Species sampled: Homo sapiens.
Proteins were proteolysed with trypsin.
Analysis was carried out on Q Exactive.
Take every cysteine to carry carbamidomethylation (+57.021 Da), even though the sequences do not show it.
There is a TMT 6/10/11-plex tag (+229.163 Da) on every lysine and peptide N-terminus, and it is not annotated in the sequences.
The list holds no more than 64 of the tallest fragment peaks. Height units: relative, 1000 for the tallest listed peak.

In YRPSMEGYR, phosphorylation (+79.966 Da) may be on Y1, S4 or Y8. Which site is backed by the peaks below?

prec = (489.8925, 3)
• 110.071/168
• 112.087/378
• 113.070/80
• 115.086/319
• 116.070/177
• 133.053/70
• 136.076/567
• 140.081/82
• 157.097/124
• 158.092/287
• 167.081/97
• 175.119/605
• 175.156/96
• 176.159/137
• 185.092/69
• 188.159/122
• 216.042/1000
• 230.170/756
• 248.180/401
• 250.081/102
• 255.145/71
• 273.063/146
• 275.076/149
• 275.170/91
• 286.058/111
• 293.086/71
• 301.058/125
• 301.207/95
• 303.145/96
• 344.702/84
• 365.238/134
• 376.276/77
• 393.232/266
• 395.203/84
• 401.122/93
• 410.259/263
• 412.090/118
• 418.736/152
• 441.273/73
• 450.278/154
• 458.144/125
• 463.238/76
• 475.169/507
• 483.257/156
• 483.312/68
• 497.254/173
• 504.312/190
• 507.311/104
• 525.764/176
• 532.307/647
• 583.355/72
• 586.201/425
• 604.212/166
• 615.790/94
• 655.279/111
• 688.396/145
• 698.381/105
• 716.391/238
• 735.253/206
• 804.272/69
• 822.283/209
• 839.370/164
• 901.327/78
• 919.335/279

With the modification on Y8 there is a fit to y3 at 475.169, b7++ at 525.764 and y5 at 735.253; with it on S4 there is not. What is seen for b1 at 393.232, y3 at 475.169 and y7 at 919.335 fits Y8 and does not fit Y1. Y8 bears the modification, and the peptide is YRPSMEGY[Phospho]R.

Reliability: firm, 99%
Annotated peaks:
Imm-Y(ph): 216.042
whole tag: 230.170
b2-NH3: 532.307
y1: 175.119
Imm-Y: 136.076
y3: 475.169
y4-H2O: 586.201
Imm-R-NH3: 112.087
y1-NH3: 158.092
y7: 919.335
b1: 393.232
b4-NH3: 716.391
y6: 822.283
y5: 735.253
b7++: 525.764
b6++: 497.254
y4: 604.212
internal GY[Phospho]-CO: 273.063
a1: 365.238
internal GY[Phospho]: 301.058
y3-NH3: 458.144
internal PS-CO: 157.097
internal PS-H2O: 167.081
y2-NH3: 401.122
b2++: 275.170
y7-H2O: 901.327
internal PS: 185.092
y6-H2O: 804.272